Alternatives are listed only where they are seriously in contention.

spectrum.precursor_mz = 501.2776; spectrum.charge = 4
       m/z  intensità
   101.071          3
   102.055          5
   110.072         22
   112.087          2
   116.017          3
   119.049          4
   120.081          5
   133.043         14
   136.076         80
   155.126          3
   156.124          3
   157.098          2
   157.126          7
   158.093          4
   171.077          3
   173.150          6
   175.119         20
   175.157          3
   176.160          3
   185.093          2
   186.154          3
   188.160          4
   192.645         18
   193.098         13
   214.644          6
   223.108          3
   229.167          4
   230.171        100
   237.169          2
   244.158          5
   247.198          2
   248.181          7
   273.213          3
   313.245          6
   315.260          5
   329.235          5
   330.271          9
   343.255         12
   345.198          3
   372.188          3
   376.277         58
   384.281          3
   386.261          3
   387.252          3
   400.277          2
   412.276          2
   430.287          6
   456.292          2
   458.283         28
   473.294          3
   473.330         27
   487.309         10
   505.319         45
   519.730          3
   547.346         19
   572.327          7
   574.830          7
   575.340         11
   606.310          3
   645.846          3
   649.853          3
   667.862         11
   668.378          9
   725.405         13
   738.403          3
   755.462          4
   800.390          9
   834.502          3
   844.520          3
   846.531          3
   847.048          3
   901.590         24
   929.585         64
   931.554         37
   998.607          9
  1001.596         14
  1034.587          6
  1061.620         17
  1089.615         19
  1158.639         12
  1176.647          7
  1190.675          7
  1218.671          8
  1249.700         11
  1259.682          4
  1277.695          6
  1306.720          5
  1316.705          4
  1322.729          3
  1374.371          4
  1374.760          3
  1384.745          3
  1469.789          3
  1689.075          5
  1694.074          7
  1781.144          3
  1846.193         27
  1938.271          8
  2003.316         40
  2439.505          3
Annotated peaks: y1+ +K[TMT6plex] at 376.277 | y2+ +E at 505.319 | y3+ +Y at 668.378 | y4+ +G at 725.405 | b1+ +[TMT6plex]-I at 343.255 | b2+ +D at 458.283 | b3+ +N at 572.327 | b4+ +K[TMT6plex] at 929.585 | b5+ +C[Carbamidomethyl] at 1089.615 | b6+ +S at 1176.647 | b7+ +T at 1277.695 | b8++ +G at 667.862 | y2-H2O+ at 487.309 | y2-H2O++ at 244.158 | b4-H2O++ at 456.292 | b6-H2O+ at 1158.639 | b7-H2O+ at 1259.682 | b8-H2O+ at 1316.705 | a1+ at 315.260 | a2+ at 430.287 | a4+ at 901.590 | a5+ at 1061.620 | a7+ at 1249.700 | E immonium at 102.055 | C(cam) immonium at 133.043 | Y immonium at 136.076 | tag ion at 230.171
Assignment: [TMT6plex]-IDNK[TMT6plex]C[Carbamidomethyl]STGYEK[TMT6plex]
P(correct): 99%
Modified residues: a TMT 6/10/11-plex tag on the N-terminus, a TMT 6/10/11-plex tag on K4, carbamidomethylation on C5 and a TMT 6/10/11-plex tag on K11
Molecular formula: C78[13C]12H147N18[15N]3O27S
Monoisotopic mass: 2001.0810 Da
Explained intensity: 54%
Cleavages seen: 10 of 10
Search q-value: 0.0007
From protein: Nuclear pore complex protein Nup153 (NUP153, P49790)
Order taken from the database: none

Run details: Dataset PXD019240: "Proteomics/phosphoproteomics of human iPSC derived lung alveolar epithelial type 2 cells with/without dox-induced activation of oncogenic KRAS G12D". The origin of the sample is Homo sapiens. Sample details: strain: iPSC line with NKX2-1 GFP and SFTPC tdTomato reporters; material: iPSC-derived alveolar epithelial type 2 cells; genotype: doxycycline-inducible KRAS G12D in AAVS1; extract: whole proteome; tmt mix: doxycycline vs vehicle. Cleavage enzyme: trypsin. The spectra were recorded on Q Exactive HF-X. The peak lists were processed by MaxQuant, which moves fragments of known charge to their 1+ m/z.